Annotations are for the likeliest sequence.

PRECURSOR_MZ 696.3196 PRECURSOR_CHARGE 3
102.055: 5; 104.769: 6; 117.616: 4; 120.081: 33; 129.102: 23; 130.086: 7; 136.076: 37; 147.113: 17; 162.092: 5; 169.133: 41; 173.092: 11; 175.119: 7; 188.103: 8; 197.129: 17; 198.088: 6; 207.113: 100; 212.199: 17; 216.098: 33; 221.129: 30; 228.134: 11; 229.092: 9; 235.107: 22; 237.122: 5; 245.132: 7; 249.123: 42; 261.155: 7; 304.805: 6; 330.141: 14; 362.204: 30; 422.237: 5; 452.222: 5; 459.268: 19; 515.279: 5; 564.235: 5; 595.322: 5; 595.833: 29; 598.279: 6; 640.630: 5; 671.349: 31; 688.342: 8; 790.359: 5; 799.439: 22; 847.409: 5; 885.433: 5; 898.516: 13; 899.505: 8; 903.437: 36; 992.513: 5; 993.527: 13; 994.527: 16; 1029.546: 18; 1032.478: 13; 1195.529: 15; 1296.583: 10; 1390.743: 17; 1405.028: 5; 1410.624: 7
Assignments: 102.055 -> immonium E; 120.081 -> immonium F; 129.102 -> y1-H2O; 130.086 -> y1-NH3; 136.076 -> immonium Y; 147.113 -> y1; 198.088 -> int GGT-H2O; 207.113 -> a2; 216.098 -> int GGT; 235.107 -> b2; 330.141 -> int TNN; 422.237 -> y4; 452.222 -> y9++; 564.235 -> b5; 598.279 -> y11++; 688.342 -> y6; 885.433 -> y9-H2O; 903.437 -> y9; 1032.478 -> y10; 1195.529 -> y11; 1296.583 -> y12; 1410.624 -> y13
Suggested sequence: SFTNNINTYEGGTHEAGFK (99%)
PTMs: none
Chemical formula: C91H131N25O32
Error: -1.1 ppm
Bonds covered: 10 of 18
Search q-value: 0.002
Protein: DNA gyrase subunit B (gyrB, P05652)
Observed mass: 2085.937 Da
Order taken from the database: S1-F2, T3-N5, G11-T13, H14-E15, A16-F18

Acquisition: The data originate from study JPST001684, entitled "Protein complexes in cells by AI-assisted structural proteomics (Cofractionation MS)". Material from Bacillus subtilis subsp. subtilis str. 168 was analysed. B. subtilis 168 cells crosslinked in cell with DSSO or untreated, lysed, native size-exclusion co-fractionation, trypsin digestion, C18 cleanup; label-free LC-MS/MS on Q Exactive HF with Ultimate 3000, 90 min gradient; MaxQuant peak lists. Conditions of this sample: strain: 168. Peptides were generated by digestion with trypsin.